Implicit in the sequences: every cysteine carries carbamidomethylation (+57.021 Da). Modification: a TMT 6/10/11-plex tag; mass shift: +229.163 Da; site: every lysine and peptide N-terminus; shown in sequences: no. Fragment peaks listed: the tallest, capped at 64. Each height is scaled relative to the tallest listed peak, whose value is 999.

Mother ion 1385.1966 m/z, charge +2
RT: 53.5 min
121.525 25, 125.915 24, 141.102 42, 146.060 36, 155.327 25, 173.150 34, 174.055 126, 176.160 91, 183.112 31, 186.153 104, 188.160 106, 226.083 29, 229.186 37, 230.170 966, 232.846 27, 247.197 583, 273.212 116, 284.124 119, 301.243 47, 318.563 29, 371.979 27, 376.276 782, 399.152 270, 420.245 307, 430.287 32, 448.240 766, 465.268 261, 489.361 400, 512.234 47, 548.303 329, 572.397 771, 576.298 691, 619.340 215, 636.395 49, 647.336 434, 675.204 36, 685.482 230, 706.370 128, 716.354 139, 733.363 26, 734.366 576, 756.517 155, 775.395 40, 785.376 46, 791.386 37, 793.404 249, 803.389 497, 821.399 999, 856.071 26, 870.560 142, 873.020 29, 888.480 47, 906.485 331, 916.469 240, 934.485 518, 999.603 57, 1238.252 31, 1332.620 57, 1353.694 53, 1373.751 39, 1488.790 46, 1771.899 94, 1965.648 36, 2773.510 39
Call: W(+31.99)QASSLPADDLCTENAIM(+15.99)LK
Est. probability: 85%
Formula: C113[13C]8H195N27[15N]2O40S2
Calculated monoisotopic mass: 2768.3767 Da
Precursor error: +0.7 ppm
Matched intensity: 81%
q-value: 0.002
Protein's organism: Mus musculus
Observed mass: 2768.379 Da
Order taken from the database: P7-D10, L11-I17
Assigned peaks:
121.525 25 [unknown], 125.915 24 [unknown], 141.102 42 [unknown], 146.060 36 [unknown], 155.327 25 [unknown], 173.150 34 [unknown], 174.055 126 [unknown], 176.160 91 [unknown], 183.112 31 [unknown], 186.153 104 [unknown], 188.160 106 [unknown], 226.083 29 [unknown], 229.186 37 [unknown], 230.170 966 [tag ion], 232.846 27 [unknown], 247.197 583 [unknown], 273.212 116 [unknown], 284.124 119 [internal PAD], 301.243 47 [unknown], 318.563 29 [unknown], 371.979 27 [unknown], 376.276 782 [y1], 399.152 270 [internal PADD], 420.245 307 [a1], 430.287 32 [unknown], 448.240 766 [b1], 465.268 261 [unknown], 489.361 400 [y2], 512.234 47 [internal PADDL], 548.303 329 [a2], 572.397 771 [y3-CH4SO], 576.298 691 [b2], 619.340 215 [a3], 636.395 49 [y3], 647.336 434 [b3], 675.204 36 [unknown], 685.482 230 [y4-CH4SO], 706.370 128 [a4], 716.354 139 [b4-H2O], 733.363 26 [unknown], 734.366 576 [b4], 756.517 155 [y5-CH4SO], 775.395 40 [unknown], 785.376 46 [unknown], 791.386 37 [unknown], 793.404 249 [a5], 803.389 497 [b5-H2O], 821.399 999 [b5], 856.071 26 [unknown], 870.560 142 [y6-CH4SO], 873.020 29 [unknown], 888.480 47 [unknown], 906.485 331 [a6], 916.469 240 [b6-H2O], 934.485 518 [b6], 999.603 57 [y7-CH4SO], 1238.252 31 [unknown], 1332.620 57 [b10], 1353.694 53 [unknown], 1373.751 39 [unknown], 1488.790 46 [y11-CH4SO], 1771.899 94 [unknown], 1965.648 36 [unknown], 2773.510 39 [unknown]

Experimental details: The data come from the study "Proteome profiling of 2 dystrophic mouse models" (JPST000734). Biological source: Mus musculus. Sample conditions: strain: C57BL/6 background; material: tibialis anterior muscle; health: mixed: healthy and Duchenne muscular dystrophy models; multiplexed genotypes: wild type, mdx, mdx52 (3 mice each); fraction: IEF fraction 23. Protease used: trypsin. These are HCD spectra acquired on Q Exactive.